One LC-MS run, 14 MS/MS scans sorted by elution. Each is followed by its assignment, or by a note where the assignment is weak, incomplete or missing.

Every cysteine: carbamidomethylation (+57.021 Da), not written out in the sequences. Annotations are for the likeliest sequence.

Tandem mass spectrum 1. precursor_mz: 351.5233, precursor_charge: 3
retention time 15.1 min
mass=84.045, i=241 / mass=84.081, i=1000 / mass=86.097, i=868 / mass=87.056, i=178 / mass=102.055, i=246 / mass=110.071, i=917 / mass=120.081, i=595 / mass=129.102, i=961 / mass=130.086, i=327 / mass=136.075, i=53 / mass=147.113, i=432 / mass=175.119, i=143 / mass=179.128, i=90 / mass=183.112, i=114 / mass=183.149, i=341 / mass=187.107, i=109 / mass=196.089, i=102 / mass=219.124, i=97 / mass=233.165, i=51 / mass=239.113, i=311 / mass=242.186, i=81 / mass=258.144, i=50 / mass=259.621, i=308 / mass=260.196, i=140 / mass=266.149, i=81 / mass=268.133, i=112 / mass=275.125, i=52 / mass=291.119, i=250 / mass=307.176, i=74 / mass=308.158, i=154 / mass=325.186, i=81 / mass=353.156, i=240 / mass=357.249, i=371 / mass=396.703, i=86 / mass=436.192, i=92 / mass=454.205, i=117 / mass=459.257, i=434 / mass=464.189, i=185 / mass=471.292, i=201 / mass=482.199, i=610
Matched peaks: 147.113 = y1 +K; 260.196 = y2 +I; 357.249 = y3 +P; 179.128 = y3++; 471.292 = y4 +N; 239.113 = b2 +HT; 353.156 = b3 +N; 482.199 = b4 +E; 129.102 = y1-H2O; 130.086 = y1-NH3; 242.186 = y2-H2O; 464.189 = b4-H2O; 454.205 = a4; 325.186 = internal NPI; 84.045 = imm. E-H2O; 84.081 = imm. K-NH3; 86.097 = imm. L/I; 87.056 = imm. N; 102.055 = imm. E; 110.071 = imm. H
Call: HTNEVNPIK via the M+1 peak
Estimated confidence: high
Not ruled out: none
Elemental formula: C45H74N14O15

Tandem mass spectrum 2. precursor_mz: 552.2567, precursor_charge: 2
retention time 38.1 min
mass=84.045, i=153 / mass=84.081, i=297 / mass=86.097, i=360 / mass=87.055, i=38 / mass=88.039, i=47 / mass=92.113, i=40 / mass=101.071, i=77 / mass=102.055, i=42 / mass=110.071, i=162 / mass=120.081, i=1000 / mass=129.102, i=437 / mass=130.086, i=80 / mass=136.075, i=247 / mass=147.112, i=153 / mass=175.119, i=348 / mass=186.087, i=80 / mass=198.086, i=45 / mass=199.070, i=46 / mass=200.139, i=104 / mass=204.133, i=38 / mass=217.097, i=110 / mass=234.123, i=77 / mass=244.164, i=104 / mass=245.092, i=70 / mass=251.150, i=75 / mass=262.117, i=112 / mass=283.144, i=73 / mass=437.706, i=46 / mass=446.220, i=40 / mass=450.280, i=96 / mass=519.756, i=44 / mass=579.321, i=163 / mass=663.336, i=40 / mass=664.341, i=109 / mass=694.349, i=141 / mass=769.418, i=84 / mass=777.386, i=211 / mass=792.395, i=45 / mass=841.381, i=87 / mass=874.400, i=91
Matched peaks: 175.119 = y1 +R; 450.280 = y3 +FK; 579.321 = y4 +E; 694.349 = y5 +D; 841.381 = y6 +M(+15.99); 262.117 = b2 +FN; 777.386 = y6-CH4SO; 245.092 = b2-NH3; 234.123 = a2; 84.045 = imm. E-H2O; 84.081 = imm. K-NH3; 87.055 = imm. N; 88.039 = imm. D; 102.055 = imm. E; 120.081 = imm. F
Call: FNM(+15.99)DEFKR via the M+1 peak
Estimated confidence: high
Not ruled out: none
Elemental formula: C48H71N13O15S

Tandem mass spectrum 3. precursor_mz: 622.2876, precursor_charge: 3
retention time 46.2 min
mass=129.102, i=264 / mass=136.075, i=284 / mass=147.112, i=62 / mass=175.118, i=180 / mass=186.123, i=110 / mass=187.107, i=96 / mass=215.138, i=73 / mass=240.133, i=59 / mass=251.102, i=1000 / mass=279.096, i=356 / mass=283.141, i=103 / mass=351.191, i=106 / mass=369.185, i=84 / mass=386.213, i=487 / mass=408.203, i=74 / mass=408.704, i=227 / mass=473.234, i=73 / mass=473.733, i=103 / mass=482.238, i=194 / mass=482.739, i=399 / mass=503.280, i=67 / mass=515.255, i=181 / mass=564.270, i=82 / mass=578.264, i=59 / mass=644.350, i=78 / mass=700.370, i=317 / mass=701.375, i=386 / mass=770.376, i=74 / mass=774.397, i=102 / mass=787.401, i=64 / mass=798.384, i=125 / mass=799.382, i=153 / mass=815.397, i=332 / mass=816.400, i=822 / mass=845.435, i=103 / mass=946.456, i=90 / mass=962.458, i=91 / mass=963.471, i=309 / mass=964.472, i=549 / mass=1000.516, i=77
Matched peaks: 175.118 = y1 +R; 700.370 = y6; 815.397 = y7 +D; 408.203 = y7++; 798.384 = y7-NH3; 408.704 = y7++ isotope; 701.375 = y6 isotope; 799.382 = y7-NH3 isotope; 816.400 = y7 isotope
Call: QFQSLNNGCDGQDPKR via the M+1 peak
Estimated confidence: low
Not ruled out: none

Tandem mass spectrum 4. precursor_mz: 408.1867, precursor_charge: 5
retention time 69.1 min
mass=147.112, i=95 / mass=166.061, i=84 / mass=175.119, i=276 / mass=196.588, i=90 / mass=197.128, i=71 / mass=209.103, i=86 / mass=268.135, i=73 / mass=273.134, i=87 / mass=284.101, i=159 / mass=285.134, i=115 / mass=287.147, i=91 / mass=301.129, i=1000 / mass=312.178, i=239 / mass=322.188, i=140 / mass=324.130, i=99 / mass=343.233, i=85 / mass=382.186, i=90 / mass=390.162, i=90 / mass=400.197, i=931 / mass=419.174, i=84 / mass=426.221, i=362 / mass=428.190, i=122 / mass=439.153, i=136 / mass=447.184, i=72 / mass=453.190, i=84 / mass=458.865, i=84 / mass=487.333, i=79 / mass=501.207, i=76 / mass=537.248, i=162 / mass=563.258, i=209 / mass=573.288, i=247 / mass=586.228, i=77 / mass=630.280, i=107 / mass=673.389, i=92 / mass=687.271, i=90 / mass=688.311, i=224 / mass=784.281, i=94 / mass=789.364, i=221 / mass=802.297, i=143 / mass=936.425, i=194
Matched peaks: 175.119 = y1 +R; 312.178 = y2 +H; 426.221 = y3 +N; 573.288 = y4 +F; 287.147 = y4++; 688.311 = y5 +D; 789.364 = y6 +T; 936.425 = y7 +F; 537.248 = y8++ +H; 630.280 = y10++ +GE; 458.865 = y11+++ +N(+0.98); 301.129 = b2 +YH; 400.197 = b3 +V; 563.258 = b4 +Y; 382.186 = b3-H2O; 273.134 = a2; 285.134 = internal HF; 324.130 = internal GEH; 439.153 = internal N(+0.98)GEH; 501.207 = internal HFTD
Call: YHVYVN(+0.98)GEHFTDFNHR via the M+1 peak
Estimated confidence: fairly high
Not ruled out: none
Elemental formula: C93H122N26O27

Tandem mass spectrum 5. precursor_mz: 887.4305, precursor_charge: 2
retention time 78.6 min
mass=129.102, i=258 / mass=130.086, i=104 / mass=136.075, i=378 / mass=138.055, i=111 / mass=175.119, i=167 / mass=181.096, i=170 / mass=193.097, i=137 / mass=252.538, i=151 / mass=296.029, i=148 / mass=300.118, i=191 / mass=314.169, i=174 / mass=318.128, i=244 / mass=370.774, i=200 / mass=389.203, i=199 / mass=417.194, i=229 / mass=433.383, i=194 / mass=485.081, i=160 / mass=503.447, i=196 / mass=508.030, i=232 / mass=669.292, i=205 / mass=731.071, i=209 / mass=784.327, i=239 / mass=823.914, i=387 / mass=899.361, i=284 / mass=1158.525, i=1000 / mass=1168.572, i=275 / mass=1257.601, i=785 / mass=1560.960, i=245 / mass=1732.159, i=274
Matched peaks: 175.119 = y1 +R; 1158.525 = y9; 1257.601 = y10 +V; 318.128 = b3 +TTD; 417.194 = b4 +V; 300.118 = b3-H2O; 389.203 = a4; 314.169 = internal DVV
Call: TTDVVVFIDNHDNQR via the M+1 peak
Estimated confidence: fairly high
Not ruled out: none
Elemental formula: C75H117N23O27

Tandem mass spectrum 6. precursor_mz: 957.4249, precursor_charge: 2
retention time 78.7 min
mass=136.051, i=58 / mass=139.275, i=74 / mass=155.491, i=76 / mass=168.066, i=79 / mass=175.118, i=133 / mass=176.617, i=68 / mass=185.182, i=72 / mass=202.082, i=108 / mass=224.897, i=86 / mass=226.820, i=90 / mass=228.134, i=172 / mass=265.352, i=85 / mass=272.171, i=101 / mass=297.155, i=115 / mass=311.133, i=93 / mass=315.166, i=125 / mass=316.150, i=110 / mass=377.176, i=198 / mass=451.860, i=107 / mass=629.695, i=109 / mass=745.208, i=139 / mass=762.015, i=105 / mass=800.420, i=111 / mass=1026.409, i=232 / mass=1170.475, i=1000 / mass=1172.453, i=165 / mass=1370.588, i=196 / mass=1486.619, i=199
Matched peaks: 175.118 = y1 +R; 377.176 = y3 +SD; 1026.409 = y9; 1170.475 = y11 +GS; 1370.588 = y13 +SL; 228.134 = b2 +IN; 315.166 = b3 +S; 800.420 = b8; 297.155 = b3-H2O; 202.082 = internal NS; 316.150 = internal SLD
Call: INSLDSLGSSCSSIDSDR via the M+1 peak
Estimated confidence: fairly high
Not ruled out: none
Elemental formula: C74H125N23O34S

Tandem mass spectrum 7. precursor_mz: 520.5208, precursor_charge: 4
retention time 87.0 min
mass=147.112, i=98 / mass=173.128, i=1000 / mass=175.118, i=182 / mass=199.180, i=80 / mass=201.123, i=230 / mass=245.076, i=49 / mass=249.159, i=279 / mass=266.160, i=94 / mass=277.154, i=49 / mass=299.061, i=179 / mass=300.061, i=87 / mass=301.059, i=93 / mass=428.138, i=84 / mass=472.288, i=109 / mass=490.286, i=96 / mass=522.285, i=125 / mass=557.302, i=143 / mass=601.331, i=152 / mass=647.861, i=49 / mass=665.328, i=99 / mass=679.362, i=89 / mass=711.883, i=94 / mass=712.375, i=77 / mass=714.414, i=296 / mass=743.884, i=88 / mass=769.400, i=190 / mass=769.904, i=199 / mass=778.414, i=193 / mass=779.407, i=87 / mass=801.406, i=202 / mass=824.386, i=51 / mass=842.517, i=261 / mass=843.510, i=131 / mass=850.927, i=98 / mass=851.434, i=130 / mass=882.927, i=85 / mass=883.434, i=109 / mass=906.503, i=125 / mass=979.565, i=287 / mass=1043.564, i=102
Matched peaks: 175.118 = y1 +R; 665.328 = y5; 778.414 = y6 +I; 906.503 = y7 +K; 1043.564 = y8 +H; 522.285 = y8++; 679.362 = y11++ +NSI; 743.884 = y12++ +E; 801.406 = y13++ +D; 882.927 = y14++ +Y; 201.123 = b2 +SI; 472.288 = y4-CH4SO; 601.331 = y5-CH4SO; 714.414 = y6-CH4SO; 979.565 = y8-CH4SO; 490.286 = y8-CH4SO++; 711.883 = y12-CH4SO++; 769.400 = y13-CH4SO++; 850.927 = y14-CH4SO++; 173.128 = a2; 245.076 = internal DE; 249.159 = internal LY-CO; 266.160 = internal HK; 277.154 = internal LY; 769.904 = y13-CH4SO++ isotope; 851.434 = y14-CH4SO++ isotope; 883.434 = y14++ isotope
Call: SILYDENSIHKIEM(+15.99)ITR via the M+1 peak
Estimated confidence: high
Not ruled out: none
Elemental formula: C90H148N24O30S

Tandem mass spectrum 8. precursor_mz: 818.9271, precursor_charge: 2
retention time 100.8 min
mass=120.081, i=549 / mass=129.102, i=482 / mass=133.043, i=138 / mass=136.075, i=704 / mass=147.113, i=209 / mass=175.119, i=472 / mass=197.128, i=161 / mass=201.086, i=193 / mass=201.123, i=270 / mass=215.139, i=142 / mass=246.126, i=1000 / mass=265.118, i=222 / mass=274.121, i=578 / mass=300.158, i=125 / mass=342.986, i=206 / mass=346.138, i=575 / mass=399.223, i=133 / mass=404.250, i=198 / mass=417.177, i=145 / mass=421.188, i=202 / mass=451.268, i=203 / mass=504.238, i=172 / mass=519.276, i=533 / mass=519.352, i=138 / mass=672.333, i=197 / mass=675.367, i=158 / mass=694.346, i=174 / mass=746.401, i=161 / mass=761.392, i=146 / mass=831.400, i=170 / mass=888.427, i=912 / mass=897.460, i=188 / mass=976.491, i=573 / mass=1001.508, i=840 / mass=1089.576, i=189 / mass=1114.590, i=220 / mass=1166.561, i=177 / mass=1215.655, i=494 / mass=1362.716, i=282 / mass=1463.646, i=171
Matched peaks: 175.119 = y1 +R; 451.268 = y3 +YI; 694.346 = y5 +QD; 831.400 = y6 +H; 888.427 = y7 +G; 1001.508 = y8 +L; 1114.590 = y9 +L; 1215.655 = y10 +T; 1362.716 = y11 +F; 274.121 = b2 +CL; 421.188 = b3 +F; 133.043 = a1; 246.126 = a2; 197.128 = internal TL-H2O; 215.139 = internal TL; 120.081 = imm. F; 136.075 = imm. Y
Call: CLFTLLGHQDYIR via the M+1 peak
Estimated confidence: fairly high
Not ruled out: none
Elemental formula: C74H114N20O20S

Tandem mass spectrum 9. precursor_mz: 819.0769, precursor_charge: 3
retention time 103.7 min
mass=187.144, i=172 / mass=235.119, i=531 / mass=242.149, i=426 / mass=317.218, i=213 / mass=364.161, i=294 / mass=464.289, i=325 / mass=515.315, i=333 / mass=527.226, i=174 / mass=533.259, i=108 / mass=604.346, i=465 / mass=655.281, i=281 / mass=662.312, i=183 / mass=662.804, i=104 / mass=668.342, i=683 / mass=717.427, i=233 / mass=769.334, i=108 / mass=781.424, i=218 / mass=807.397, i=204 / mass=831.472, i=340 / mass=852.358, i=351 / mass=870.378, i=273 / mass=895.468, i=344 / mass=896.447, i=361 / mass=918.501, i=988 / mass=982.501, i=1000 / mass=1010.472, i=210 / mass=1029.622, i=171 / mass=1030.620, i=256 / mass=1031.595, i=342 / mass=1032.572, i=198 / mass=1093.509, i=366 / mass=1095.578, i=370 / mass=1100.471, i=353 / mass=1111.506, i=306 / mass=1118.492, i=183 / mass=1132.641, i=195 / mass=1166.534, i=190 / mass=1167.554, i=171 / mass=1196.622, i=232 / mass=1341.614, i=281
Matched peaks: 317.218 = y3 +GIK; 464.289 = y4 +F; 668.342 = y6 +GM(+15.99); 781.424 = y7 +L; 895.468 = y8 +N; 982.501 = y9 +S; 1095.578 = y10 +I; 1196.622 = y11 +T; 242.149 = b2 +LQ; 1010.472 = b9; 1111.506 = b10 +T; 604.346 = y6-CH4SO; 717.427 = y7-CH4SO; 831.472 = y8-CH4SO; 918.501 = y9-CH4SO; 1132.641 = y11-CH4SO; 1093.509 = b10-H2O; 1341.614 = b12-H2O; 364.161 = internal PHE; 527.226 = internal PHEY; 655.281 = internal PHEYQ
Call: LQPHEYQGGTFTISNLGM(+15.99)FGIK via the M+1 peak
Estimated confidence: high
Not ruled out: none
Elemental formula: C111H168N28O33S

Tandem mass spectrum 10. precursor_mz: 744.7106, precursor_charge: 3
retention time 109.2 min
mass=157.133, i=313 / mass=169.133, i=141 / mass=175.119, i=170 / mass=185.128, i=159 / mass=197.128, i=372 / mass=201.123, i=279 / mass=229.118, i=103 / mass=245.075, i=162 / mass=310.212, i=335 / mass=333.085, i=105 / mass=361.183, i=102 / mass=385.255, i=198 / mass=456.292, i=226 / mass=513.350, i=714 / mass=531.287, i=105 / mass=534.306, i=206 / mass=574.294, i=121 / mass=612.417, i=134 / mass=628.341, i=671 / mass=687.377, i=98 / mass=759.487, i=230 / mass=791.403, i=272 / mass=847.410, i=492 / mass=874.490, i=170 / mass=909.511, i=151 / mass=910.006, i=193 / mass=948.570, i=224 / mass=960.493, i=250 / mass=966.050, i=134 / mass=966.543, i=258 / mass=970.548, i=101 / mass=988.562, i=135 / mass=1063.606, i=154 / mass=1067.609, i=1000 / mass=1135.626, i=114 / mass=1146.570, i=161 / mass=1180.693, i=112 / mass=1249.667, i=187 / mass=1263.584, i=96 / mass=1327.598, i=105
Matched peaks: 513.350 = y4; 612.417 = y5 +V; 759.487 = y6 +F; 988.562 = y8 +ND; 1135.626 = y9 +F; 1249.667 = y10 +N; 185.128 = b2 +AL; 970.548 = y8-H2O; 157.133 = a2; 310.212 = internal VPL
Call: ALDEFYDKNFNDFVPLRK via the M+1 peak
Estimated confidence: fairly high
Not ruled out: none
Elemental formula: C104H151N25O30

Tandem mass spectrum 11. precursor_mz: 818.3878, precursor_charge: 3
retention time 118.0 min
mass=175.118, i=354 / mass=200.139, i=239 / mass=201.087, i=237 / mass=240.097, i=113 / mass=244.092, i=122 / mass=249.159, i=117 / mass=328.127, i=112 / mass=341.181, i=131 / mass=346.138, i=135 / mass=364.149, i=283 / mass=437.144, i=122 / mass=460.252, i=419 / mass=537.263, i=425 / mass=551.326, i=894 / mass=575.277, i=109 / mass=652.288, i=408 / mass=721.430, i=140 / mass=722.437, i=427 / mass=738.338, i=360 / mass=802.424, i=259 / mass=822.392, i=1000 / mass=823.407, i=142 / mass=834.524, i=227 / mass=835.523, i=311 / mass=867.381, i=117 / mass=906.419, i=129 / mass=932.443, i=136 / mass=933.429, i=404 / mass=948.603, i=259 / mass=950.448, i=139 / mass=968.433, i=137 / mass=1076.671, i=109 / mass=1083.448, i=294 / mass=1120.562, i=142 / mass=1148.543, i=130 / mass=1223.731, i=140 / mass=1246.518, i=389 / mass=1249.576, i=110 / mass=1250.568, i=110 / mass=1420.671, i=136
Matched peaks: 175.118 = y1 +R; 460.252 = y4 +IGD; 575.277 = y5 +D; 738.338 = y6 +Y; 867.381 = y7 +E; 968.433 = y8 +T; 1083.448 = y9 +D; 1246.518 = y10 +Y; 201.087 = b2 +AE; 364.149 = b3 +Y; 346.138 = b3-H2O; 341.181 = internal PDK
Call: AEYLFQPDKLYDTEYDIGDR via the M+2 peak
Estimated confidence: high
Not ruled out: none
Elemental formula: C111H159N25O38

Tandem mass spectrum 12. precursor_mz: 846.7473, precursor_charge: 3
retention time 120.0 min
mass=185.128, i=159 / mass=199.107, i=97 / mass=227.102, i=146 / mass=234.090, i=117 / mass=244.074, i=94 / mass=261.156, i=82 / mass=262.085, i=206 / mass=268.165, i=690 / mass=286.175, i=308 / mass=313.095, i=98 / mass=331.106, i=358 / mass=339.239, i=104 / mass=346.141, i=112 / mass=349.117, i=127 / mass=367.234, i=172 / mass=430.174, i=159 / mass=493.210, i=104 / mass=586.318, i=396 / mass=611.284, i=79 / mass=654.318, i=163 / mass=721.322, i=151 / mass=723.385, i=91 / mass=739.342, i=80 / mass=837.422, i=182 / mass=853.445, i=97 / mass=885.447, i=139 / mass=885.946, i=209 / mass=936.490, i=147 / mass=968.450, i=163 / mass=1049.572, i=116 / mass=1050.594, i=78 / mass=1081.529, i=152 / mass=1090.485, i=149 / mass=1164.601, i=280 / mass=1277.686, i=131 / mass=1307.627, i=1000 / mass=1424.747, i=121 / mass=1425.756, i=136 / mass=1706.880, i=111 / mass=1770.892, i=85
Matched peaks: 261.156 = y2 +NK; 586.318 = y5 +PDL; 723.385 = y6 +H; 837.422 = y7 +N; 936.490 = y8 +V; 1049.572 = y9 +I; 1164.601 = y10 +D; 1277.686 = y11 +I; 1424.747 = y12 +F; 885.447 = y15++ +PTM(+15.99); 262.085 = b2 +CT; 349.117 = b3 +S; 853.445 = y15-CH4SO++; 244.074 = b2-H2O; 331.106 = b3-H2O; 430.174 = b4-H2O; 234.090 = a2; 346.141 = internal PTM(+15.99); 493.210 = internal PTM(+15.99)F; 721.322 = internal PTM(+15.99)FID; 885.946 = y15++ isotope; 1425.756 = y12 isotope
Call: CTSVYGVPTM(+15.99)FIDIVNHPDLNK via the M+2 peak
Estimated confidence: fairly high
Not ruled out: none
Elemental formula: C112H174N28O35S2

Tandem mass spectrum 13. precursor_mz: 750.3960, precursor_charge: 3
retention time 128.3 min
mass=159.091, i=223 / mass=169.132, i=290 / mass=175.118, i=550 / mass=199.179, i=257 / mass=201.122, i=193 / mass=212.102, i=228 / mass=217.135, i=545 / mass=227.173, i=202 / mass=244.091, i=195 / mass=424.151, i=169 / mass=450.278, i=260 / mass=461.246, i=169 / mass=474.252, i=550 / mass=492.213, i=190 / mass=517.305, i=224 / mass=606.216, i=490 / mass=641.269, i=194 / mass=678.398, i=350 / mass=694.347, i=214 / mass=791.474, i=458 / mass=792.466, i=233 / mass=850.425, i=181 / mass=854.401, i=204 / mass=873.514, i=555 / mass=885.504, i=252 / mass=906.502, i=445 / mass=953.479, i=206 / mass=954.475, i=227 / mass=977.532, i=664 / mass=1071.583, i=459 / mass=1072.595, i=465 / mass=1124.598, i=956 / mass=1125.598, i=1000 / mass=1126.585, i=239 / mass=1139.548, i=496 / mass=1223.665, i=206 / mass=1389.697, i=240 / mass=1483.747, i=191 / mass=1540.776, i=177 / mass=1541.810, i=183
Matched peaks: 175.118 = y1 +R; 450.278 = y3 +FK; 678.398 = y5 +LD; 791.474 = y6 +I; 906.502 = y7 +D; 977.532 = y8 +A; 1124.598 = y9 +F; 1223.665 = y10 +V; 461.246 = b5-H2O; 1125.598 = y9 isotope
Call: APPNVAASGPYVFADILDFKR via the M+1 peak
Estimated confidence: fairly high
Not ruled out: none
Elemental formula: C105H158N26O29

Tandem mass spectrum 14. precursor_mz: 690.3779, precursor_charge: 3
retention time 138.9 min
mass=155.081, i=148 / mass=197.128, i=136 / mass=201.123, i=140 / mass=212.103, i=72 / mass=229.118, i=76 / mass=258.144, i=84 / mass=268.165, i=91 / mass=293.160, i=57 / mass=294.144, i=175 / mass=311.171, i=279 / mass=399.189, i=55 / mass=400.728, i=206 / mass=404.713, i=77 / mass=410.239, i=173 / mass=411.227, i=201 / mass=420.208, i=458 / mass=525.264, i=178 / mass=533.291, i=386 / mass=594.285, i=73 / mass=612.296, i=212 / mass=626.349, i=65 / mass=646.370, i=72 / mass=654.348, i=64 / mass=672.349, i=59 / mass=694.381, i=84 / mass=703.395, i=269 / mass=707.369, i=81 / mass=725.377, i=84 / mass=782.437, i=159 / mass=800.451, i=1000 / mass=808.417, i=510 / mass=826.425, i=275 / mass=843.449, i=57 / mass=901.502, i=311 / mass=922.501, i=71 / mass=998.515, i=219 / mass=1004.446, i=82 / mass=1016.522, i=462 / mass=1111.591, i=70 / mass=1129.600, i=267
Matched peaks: 420.208 = y4; 533.291 = y5 +L; 646.370 = y6 +I; 703.395 = y7 +G; 800.451 = y8 +P; 400.728 = y8++; 901.502 = y9 +T; 1016.522 = y10 +D; 1129.600 = y11 +I; 212.103 = b2 +NP; 311.171 = b3 +V; 410.239 = b4 +V; 525.264 = b5 +D; 612.296 = b6 +S; 725.377 = b7 +L; 826.425 = b8 +T; 258.144 = y2-H2O; 782.437 = y8-H2O; 998.515 = y10-H2O; 1111.591 = y11-H2O; 293.160 = b3-H2O; 294.144 = b3-NH3; 594.285 = b6-H2O; 707.369 = b7-H2O; 808.417 = b8-H2O; 155.081 = internal PG; 197.128 = internal PV; 201.123 = internal SL; 229.118 = internal ID; 268.165 = internal PGI
Call: NPVVDSLTIIDTPGILSGEK via the M+1 peak
Estimated confidence: high
Not ruled out: none
Elemental formula: C91H154N22O32

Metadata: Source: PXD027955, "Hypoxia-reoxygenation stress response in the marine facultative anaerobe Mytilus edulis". The sample was sourced from Mytilus edulis. Digestive gland mitochondria; Pro-Q Diamond phosphoprotein enrichment; short SDS-PAGE, in-gel reduction, alkylation, trypsin digestion, StageTip cleanup; nano-LC reversed phase ESI-MS/MS on Q Exactive Plus, label-free. The sample: material: digestive gland mitochondria; extract: phosphoprotein enrichment; treatment: normoxic control. For digestion, trypsin was used.